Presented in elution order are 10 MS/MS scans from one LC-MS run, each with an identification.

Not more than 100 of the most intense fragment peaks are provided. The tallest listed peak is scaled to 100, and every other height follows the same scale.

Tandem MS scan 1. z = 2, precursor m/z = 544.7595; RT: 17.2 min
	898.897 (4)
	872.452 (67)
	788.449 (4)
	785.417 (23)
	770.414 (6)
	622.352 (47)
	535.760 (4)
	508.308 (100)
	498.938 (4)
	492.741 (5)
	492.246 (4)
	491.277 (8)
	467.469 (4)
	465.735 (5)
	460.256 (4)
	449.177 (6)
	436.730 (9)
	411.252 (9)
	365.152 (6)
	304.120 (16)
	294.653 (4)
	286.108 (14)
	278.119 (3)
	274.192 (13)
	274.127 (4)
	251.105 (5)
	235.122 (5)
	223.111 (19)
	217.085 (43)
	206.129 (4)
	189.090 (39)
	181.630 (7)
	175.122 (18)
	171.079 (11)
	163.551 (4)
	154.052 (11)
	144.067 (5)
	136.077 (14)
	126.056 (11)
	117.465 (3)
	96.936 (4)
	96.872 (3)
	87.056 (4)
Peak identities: 175.122: y_1 +R | 274.192: y_2 +V | 411.252: y_3 +H | 508.308: y_4 +P | 622.352: y_5 +N | 785.417: y_6 +Y | 872.452: y_7 +S | 436.730: y_7^2+ | 217.085: b_2 +SE | 304.120: b_3 +S | 491.277: y_4-NH3 | 492.246: y_8-H2O^2+ | 492.741: y_8-NH3^2+ | 286.108: b_3-H2O | 449.177: b_4-H2O | 189.090: a_2 | 535.760: prec-H2O^2+ | 223.111: SY-CO internal | 235.122: PH internal | 251.105: SY internal | 278.119: YN internal | 365.152: SYN internal | 87.056: immonium N | 136.077: immonium Y
Plausible peptides:
  SESYNPHVR (prob. 99%)
Formula: C46H69N15O16
Share of listed intensity explained: 82%
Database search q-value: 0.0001

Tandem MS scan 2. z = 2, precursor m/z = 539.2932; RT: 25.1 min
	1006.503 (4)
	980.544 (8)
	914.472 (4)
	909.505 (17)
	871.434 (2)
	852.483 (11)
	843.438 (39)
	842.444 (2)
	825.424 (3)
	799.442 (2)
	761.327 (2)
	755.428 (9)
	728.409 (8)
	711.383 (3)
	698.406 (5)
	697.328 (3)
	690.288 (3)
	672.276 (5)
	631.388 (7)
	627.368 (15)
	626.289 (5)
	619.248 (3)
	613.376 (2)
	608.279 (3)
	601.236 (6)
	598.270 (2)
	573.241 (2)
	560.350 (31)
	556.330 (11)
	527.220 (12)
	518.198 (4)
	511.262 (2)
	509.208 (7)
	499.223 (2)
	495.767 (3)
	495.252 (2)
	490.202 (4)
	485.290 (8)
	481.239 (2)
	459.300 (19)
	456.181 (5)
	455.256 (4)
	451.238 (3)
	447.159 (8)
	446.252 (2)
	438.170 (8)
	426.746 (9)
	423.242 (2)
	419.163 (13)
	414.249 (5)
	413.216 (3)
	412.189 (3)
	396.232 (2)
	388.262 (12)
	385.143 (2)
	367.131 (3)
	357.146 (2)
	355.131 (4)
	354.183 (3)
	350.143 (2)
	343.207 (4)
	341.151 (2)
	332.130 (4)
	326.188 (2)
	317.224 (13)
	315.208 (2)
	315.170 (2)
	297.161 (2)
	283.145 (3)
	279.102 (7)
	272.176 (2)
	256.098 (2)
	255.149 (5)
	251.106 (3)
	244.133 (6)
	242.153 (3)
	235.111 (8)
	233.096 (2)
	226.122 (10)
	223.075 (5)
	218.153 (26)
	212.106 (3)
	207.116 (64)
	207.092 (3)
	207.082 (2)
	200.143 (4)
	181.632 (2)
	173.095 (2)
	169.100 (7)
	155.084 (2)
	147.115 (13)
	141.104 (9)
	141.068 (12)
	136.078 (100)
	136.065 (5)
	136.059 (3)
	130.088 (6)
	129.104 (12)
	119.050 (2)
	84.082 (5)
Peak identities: 272.176: y_2 +PR | 414.249: y_4 +AA | 485.290: y_5 +A | 556.330: y_6 +A | 627.368: y_7 +A | 698.406: y_8 +A | 755.428: y_9 +G | 852.483: y_10 +P | 426.746: y_10^2+ | 909.505: y_11 +G | 455.256: y_11^2+ | 980.544: y_12 +A | 169.100: b_2 +PA | 226.122: b_3 +G | 451.238: b_6 +PGA | 255.149: y_2-NH3 | 326.188: y_3-NH3 | 141.104: a_2 | 423.242: a_6
Plausible peptides:
  PAGPGAAAAAAPR (prob. 99%)
Formula: C46H76N16O14
Share of listed intensity explained: 19%
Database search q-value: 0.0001

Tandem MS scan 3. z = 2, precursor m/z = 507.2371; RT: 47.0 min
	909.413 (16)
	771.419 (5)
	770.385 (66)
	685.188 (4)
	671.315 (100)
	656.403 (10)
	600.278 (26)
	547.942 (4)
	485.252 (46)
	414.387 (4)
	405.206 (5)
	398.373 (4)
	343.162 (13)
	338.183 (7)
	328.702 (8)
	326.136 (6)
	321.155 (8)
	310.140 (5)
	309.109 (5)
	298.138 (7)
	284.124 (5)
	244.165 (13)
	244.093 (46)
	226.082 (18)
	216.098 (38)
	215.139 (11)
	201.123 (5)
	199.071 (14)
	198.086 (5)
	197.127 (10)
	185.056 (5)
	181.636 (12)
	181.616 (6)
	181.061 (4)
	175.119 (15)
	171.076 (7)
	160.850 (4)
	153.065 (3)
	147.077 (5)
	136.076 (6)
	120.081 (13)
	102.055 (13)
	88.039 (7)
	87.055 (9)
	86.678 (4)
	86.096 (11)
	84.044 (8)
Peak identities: 175.119: y_1 +R | 338.183: y_2 +Y | 485.252: y_3 +F | 600.278: y_4 +D | 671.315: y_5 +A | 770.385: y_6 +V | 244.093: b_2 +NE | 343.162: b_3 +V | 321.155: y_2-NH3 | 226.082: b_2-H2O | 326.136: b_3-NH3 | 87.055: a_1 | 216.098: a_2 | 84.044: immonium E-H2O | 88.039: immonium D | 102.055: immonium E | 120.081: immonium F | 136.076: immonium Y
Plausible peptides:
  NEVADFYR (prob. 99%)
Formula: C45H64N12O15
Share of listed intensity explained: 69%
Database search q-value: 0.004

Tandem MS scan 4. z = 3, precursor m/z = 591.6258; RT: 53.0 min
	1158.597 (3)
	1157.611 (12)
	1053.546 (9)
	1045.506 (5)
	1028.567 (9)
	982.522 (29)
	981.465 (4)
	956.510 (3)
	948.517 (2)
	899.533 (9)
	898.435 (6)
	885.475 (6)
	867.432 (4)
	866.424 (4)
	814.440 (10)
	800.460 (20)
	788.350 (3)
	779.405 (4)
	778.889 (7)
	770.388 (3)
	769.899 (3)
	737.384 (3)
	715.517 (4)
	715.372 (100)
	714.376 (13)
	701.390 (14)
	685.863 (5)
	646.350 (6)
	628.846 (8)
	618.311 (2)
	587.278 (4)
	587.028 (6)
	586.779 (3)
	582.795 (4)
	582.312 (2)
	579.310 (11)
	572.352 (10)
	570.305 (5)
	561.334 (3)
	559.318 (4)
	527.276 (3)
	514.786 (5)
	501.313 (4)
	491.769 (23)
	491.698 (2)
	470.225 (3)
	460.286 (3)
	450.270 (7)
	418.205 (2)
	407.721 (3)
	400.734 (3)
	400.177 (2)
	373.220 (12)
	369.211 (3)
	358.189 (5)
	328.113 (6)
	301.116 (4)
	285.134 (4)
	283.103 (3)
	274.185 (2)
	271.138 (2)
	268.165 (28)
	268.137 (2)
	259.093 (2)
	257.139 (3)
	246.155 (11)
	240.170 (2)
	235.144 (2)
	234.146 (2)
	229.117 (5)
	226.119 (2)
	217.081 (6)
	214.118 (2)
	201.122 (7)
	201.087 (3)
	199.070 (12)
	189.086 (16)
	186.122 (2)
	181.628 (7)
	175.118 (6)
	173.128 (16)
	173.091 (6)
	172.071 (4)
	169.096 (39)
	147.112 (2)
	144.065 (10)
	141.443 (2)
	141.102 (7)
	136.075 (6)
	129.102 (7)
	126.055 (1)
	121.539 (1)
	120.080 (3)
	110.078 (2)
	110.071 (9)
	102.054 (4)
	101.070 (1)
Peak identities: 175.118: y_1 +R | 373.220: y_3 +PT | 501.313: y_4 +K | 572.352: y_5 +A | 701.390: y_6 +E | 800.460: y_7 +V | 400.734: y_7^2+ | 899.533: y_8 +V | 450.270: y_8^2+ | 1028.567: y_9 +E | 514.786: y_9^2+ | 1157.611: y_10 +E | 579.310: y_10^2+ | 628.846: y_11^2+ +V | 685.863: y_12^2+ +N | 714.376: y_13^2+ +G | 778.889: y_14^2+ +E | 217.081: b_2 +DT | 570.305: y_10-H2O^2+ | 769.899: y_14-H2O^2+ | 770.388: y_14-NH3^2+ | 199.070: b_2-H2O | 328.113: b_3-H2O | 189.086: a_2 | 271.138: GNV internal | 283.103: EGN-H2O internal | 301.116: EGN internal | 102.054: immonium E
Plausible peptides:
  DTEGNVEEVVEAKPTR (prob. 99%)
Formula: C73H121N21O30
Share of listed intensity explained: 31%
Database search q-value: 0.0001

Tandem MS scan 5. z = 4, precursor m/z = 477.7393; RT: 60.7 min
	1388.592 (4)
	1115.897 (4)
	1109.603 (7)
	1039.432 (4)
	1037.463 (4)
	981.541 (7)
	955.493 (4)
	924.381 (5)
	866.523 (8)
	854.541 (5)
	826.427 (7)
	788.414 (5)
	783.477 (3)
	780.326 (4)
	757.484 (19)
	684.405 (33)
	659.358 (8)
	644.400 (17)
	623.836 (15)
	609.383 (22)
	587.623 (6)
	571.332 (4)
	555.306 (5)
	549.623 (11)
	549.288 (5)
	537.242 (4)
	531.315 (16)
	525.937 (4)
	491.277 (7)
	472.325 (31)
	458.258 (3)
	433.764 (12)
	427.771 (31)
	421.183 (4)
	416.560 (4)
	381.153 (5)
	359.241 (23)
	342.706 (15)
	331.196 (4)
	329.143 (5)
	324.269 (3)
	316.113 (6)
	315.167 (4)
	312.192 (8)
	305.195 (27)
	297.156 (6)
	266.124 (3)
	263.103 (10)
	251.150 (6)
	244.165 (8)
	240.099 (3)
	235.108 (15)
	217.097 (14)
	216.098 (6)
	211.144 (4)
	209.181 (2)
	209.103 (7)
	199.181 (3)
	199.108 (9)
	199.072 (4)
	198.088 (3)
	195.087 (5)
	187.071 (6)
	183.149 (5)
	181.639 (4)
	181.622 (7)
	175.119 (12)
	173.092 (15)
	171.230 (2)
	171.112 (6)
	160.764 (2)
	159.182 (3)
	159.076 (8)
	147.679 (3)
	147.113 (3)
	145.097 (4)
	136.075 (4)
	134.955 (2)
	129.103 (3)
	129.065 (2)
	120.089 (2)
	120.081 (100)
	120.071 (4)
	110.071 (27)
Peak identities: 175.119: y_1 +R | 359.241: y_3 +AL | 472.325: y_4 +I | 609.383: y_5 +H | 305.195: y_5^2+ | 866.523: y_8 +SGI | 433.764: y_8^2+ | 981.541: y_9 +N(deam) | 491.277: y_9^2+ | 1109.603: y_11 +GA | 555.306: y_11^2+ | 623.836: y_12^2+ +H | 659.358: y_13^2+ +A | 549.288: y_16^3+ +AEQ | 587.623: y_17^3+ +D | 263.103: b_2 +FD | 235.108: a_2 | 129.065: GA internal | 159.076: DA-CO internal | 171.112: GI internal | 187.071: DA internal | 195.087: HG internal | 209.103: AH internal | 251.150: IH internal | 266.124: AHG internal | 316.113: DAE internal | 381.153: HGAN(deam) internal | 110.071: immonium H | 120.081: immonium F
Plausible peptides:
  FDAEQAHGAN(deam)SGIHIALR (prob. 99%)
Formula: C82H126N26O27
Share of listed intensity explained: 52%
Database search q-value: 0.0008

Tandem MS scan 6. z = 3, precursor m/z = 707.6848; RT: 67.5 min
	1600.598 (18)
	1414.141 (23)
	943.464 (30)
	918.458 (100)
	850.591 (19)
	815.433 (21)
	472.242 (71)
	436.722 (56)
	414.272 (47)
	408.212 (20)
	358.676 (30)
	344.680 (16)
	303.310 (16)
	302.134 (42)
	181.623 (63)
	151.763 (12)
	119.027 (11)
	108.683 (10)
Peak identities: 414.272: y_4 | 918.458: y_8 | 302.134: b_6^2+ | 358.676: b_7^2+ +L | 408.212: b_8^2+ +V | 436.722: b_9^2+ +G | 472.242: b_10^2+ +A
Plausible peptides:
  HEAGHALVGALM(ox)PEYDPVAK (prob. 90%)
Formula: C94H145N25O29S
Share of listed intensity explained: 61%
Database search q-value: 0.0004

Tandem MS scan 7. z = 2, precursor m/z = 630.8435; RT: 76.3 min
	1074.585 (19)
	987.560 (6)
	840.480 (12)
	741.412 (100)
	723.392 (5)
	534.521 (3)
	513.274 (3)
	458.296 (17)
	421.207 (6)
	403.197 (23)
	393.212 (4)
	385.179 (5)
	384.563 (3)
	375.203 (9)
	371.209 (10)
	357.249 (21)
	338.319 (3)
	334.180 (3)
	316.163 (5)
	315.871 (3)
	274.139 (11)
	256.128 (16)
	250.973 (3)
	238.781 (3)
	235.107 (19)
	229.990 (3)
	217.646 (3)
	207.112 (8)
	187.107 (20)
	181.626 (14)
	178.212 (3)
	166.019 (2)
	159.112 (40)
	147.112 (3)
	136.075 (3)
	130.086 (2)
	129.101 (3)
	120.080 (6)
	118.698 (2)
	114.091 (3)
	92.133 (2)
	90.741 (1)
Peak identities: 147.112: y_1 +K | 357.249: y_3 +PL | 458.296: y_4 +T | 741.412: y_7 +PAD | 371.209: y_7^2+ | 840.480: y_8 +V | 1074.585: y_10 +SF | 187.107: b_2 +SV | 274.139: b_3 +S | 421.207: b_4 +F | 129.101: y_1-H2O | 130.086: y_1-NH3 | 256.128: b_3-H2O | 403.197: b_4-H2O | 159.112: a_2 | 393.212: a_4 | 207.112: SF-CO internal | 235.107: SF internal | 120.080: immonium F
Plausible peptides:
  SVSFVPADTPLK (prob. 99%)
Formula: C58H93N13O18
Share of listed intensity explained: 79%
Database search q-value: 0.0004

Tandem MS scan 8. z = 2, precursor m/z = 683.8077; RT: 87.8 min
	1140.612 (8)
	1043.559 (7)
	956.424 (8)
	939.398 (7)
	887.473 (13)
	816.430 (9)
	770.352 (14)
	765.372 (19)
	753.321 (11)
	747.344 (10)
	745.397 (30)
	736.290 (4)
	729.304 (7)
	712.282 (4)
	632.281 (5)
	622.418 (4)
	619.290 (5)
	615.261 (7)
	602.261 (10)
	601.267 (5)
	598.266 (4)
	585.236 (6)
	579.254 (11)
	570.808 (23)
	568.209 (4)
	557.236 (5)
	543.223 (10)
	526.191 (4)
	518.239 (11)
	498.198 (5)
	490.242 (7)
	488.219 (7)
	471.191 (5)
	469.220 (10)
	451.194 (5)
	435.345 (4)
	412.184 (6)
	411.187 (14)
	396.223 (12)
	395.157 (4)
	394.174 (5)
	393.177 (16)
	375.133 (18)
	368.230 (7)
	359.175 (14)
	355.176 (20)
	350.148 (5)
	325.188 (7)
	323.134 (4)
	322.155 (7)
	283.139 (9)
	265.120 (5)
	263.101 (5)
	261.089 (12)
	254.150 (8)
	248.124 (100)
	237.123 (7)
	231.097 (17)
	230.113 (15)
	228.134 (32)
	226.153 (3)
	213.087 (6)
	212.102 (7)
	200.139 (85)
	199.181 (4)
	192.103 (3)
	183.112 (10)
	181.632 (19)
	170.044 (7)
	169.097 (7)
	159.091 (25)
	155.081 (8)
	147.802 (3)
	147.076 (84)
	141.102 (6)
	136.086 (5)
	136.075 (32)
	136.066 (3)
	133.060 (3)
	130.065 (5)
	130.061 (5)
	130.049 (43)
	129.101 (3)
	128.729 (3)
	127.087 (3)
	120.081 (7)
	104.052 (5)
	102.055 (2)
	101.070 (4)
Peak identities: 147.076: y_1 +Q | 248.124: y_2 +T | 411.187: y_3 +Y | 228.134: b_2 +NI | 359.175: b_3 +M | 488.219: b_4 +E | 602.261: b_5 +N | 770.352: b_7 +PA | 956.424: b_8 +W | 130.049: y_1-NH3 | 230.113: y_2-H2O | 231.097: y_2-NH3 | 393.177: y_3-H2O | 579.254: y_4-H2O | 747.344: y_6-H2O | 471.191: b_4-NH3 | 585.236: b_5-NH3 | 753.321: b_7-NH3 | 939.398: b_8-NH3 | 200.139: a_2 | 141.102: PA-CO internal | 169.097: PA internal | 212.102: NP internal | 237.123: YT-CO internal | 261.089: ME internal | 265.120: YT internal | 283.139: NPA internal | 322.155: WY-CO internal | 350.148: WY internal | 355.176: PAW internal | 375.133: MEN internal | 412.184: ENPA internal | 451.194: WYT internal | 469.220: NPAW internal | 518.239: PAWY internal | 619.290: PAWYT internal | 101.070: immonium Q | 102.055: immonium E | 104.052: immonium M | 136.075: immonium Y | 159.091: immonium W
Plausible peptides:
  NIMENPAWYTQ (prob. 99%)
Formula: C61H87N15O19S
Share of listed intensity explained: 68%
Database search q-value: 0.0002

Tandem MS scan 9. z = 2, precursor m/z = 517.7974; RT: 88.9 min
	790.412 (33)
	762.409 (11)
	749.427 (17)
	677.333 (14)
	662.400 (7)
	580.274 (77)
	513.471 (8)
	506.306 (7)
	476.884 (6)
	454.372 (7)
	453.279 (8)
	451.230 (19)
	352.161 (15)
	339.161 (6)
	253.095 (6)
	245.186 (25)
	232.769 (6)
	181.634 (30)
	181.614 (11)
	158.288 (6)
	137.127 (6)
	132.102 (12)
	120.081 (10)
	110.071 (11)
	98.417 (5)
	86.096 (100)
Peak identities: 132.102: y_1 +L | 245.186: y_2 +L | 253.095: b_2 +HD | 352.161: b_3 +V | 451.230: b_4 +V | 580.274: b_5 +E | 677.333: b_6 +P | 339.161: b_6^2+ | 790.412: b_7 +I | 86.096: immonium L/I | 110.071: immonium H
Plausible peptides:
  HDVVEPILL (prob. 99%)
Formula: C48H79N11O14
Share of listed intensity explained: 69%
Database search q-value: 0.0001

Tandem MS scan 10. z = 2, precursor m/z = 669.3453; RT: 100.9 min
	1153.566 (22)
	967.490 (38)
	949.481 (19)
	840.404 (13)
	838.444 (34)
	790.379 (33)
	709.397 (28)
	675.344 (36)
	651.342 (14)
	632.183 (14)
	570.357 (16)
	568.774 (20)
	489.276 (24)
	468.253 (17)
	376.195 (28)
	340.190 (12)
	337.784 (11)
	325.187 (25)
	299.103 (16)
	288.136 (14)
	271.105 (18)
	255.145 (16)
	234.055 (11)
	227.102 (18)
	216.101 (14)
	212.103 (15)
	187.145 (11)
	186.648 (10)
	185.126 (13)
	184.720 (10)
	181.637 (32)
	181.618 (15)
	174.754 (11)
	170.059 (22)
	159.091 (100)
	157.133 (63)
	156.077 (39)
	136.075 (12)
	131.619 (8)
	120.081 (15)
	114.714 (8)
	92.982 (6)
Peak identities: 156.077: y_1 +H | 255.145: y_2 +V | 468.253: y_4 +NV | 709.397: y_6 +LQ | 838.444: y_7 +E | 967.490: y_8 +E | 1153.566: y_9 +W | 185.126: b_2 +AI | 949.481: y_8-H2O | 568.774: y_9-NH3^2+ | 157.133: a_2 | 159.091: immonium W
Plausible peptides:
  AIWEELQNVVH (prob. 99%)
Formula: C61H92N16O18
Share of listed intensity explained: 45%
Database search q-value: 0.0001

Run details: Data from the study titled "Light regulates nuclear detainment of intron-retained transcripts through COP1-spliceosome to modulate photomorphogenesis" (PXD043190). Origin (species): Arabidopsis thaliana. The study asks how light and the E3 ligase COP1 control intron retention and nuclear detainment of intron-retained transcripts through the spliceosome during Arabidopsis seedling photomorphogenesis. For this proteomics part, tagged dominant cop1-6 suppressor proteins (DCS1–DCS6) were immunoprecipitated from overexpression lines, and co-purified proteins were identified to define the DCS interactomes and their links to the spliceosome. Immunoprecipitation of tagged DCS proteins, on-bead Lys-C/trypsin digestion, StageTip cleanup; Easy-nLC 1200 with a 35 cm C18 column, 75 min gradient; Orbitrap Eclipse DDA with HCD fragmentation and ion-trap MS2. The sample was digested using trypsin. Method used for fragmentation: HCD.